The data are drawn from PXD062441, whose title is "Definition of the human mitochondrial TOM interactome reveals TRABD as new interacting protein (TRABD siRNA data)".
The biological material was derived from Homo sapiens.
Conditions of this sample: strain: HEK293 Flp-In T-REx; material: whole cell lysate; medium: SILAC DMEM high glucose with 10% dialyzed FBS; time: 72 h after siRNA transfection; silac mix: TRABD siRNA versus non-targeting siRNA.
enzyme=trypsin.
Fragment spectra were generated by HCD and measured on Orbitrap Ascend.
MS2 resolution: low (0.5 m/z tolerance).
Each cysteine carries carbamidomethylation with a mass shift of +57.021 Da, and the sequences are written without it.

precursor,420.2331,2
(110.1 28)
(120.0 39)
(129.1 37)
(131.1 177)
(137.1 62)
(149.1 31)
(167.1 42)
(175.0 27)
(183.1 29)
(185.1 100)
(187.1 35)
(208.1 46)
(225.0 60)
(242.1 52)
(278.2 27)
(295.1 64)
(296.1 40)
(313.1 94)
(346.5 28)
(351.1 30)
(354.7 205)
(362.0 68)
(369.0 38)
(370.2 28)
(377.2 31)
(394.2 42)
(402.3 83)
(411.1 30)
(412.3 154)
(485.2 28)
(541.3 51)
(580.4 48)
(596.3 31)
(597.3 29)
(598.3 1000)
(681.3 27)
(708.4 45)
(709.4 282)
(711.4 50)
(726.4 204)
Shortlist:
1. LQGEVQR(+10) [0.99]
Molecular formula: C28[13C]6H60N8[15N]4O12
Error: -2.4 ppm
Measured neutral mass: 838.452 Da
Order taken from the database: none
Peak assignments:
(110.1 28) = ?
(120.0 39) = ?
(129.1 37) = ?
(131.1 177) = ?
(137.1 62) = ?
(149.1 31) = ?
(167.1 42) = y1-H2O
(175.0 27) = ?
(183.1 29) = ?
(185.1 100) = y1
(187.1 35) = ?
(208.1 46) = ?
(225.0 60) = ?
(242.1 52) = ?
(278.2 27) = ?
(295.1 64) = ?
(296.1 40) = ?
(313.1 94) = y2
(346.5 28) = ?
(351.1 30) = ?
(354.7 205) = y6-H2O++
(362.0 68) = ?
(369.0 38) = ?
(370.2 28) = ?
(377.2 31) = ?
(394.2 42) = y3-H2O
(402.3 83) = ?
(411.1 30) = ?
(412.3 154) = y3
(485.2 28) = ?
(541.3 51) = y4
(580.4 48) = y5-H2O
(596.3 31) = ?
(597.3 29) = ?
(598.3 1000) = y5
(681.3 27) = ?
(708.4 45) = y6-H2O
(709.4 282) = y6-NH3
(711.4 50) = ?
(726.4 204) = y6